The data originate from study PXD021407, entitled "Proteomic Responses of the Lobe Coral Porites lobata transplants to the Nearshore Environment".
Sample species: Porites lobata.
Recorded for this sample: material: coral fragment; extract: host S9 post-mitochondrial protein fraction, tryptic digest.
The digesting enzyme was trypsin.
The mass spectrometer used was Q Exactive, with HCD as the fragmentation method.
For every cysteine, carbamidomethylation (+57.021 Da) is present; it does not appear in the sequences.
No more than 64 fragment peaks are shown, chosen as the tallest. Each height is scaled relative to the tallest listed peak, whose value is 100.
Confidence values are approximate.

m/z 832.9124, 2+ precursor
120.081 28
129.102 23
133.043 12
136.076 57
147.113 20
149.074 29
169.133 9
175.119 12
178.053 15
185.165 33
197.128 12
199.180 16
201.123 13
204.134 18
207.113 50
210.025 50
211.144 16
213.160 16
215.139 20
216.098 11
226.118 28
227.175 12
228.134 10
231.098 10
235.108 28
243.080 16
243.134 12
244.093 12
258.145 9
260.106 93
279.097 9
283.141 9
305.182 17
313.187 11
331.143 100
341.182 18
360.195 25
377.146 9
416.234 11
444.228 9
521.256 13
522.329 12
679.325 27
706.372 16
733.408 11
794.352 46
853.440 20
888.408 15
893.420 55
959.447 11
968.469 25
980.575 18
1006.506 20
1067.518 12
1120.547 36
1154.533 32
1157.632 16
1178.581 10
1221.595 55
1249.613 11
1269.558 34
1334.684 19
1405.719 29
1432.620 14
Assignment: MQALTNLVDSATDTGK
ID confidence: high
Mods: none
Precursor error: +0.9 ppm
Cleavages seen: 12 of 15
Observed mass: 1663.810 Da
Residues the ladder does not order: M1-Q2, S10-A11, T12-D13
Annotation: y(1)-H2O (129.102), y(1) (147.113), LV-CO internal (185.165), LT-H2O internal (197.128), y(2) (204.134), LV internal (213.160), LT internal (215.139), TN internal (216.098), NL internal (228.134), b(2)-NH3 (243.080), b(2) (260.106), y(3) (305.182), QAL internal (313.187), b(3) (331.143), a(4) (416.234), b(4) (444.228), y(5) (521.256), y(7) (679.325), y(8) (794.352), y(9) (893.420), y(10) (1006.506), y(11) (1120.547), y(12) (1221.595), y(13) (1334.684), y(14) (1405.719)